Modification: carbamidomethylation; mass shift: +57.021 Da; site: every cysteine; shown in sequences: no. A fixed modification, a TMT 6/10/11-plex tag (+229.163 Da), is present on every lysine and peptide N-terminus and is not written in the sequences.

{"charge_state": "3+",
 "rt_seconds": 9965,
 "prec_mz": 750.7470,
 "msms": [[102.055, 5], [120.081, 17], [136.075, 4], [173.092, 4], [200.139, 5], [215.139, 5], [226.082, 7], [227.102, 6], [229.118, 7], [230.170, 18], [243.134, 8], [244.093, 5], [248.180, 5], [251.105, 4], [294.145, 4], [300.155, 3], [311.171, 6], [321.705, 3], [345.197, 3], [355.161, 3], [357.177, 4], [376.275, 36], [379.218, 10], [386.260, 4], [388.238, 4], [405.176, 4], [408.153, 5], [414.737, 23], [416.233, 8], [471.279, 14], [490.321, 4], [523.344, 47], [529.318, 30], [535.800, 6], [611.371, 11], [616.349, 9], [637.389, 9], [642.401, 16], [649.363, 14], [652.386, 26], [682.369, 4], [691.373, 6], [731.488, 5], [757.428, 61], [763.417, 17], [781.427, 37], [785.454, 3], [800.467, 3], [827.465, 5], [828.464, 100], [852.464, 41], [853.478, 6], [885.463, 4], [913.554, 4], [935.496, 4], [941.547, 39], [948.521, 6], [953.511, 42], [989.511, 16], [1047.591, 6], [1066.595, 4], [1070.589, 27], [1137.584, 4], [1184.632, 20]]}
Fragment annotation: 376.28 -> y1, 523.34 -> y2, 652.39 -> y3, 781.43 -> y4, 852.46 -> y5, 953.51 -> y6, 1066.60 -> y7, 345.20 -> b1, 416.23 -> b2, 529.32 -> b3, 642.40 -> b4, 757.43 -> b5, 828.46 -> b6, 941.55 -> b7, 1070.59 -> b8, 1184.63 -> b9, 763.42 -> y4-H2O, 935.50 -> y6-H2O, 388.24 -> a2, 800.47 -> a6, 913.55 -> a7, 173.09 -> int TA, 215.14 -> int LT, 226.08 -> int EN-H2O, 229.12 -> int LD, 243.13 -> int LE, 244.09 -> int EN, 300.16 -> int LDA, 357.18 -> int LEN, 102.06 -> immonium E, 120.08 -> immonium F, 230.17 -> cleaved tag
Proposed peptide: DAILDALENLTAEEFK, probability 99%
Mods: only the fixed ones
Theoretical neutral mass: 2249.2197 Da
Intensity explained: 75%
Cleavages seen: 15 of 15
Protein: PYD and CARD domain containing (PYCARD, A0ABI7YZT8)
Location: 6-21

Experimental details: Species of origin: Felis catus. Protein digestion was performed with trypsin. The measurements were made on Orbitrap Fusion Lumos.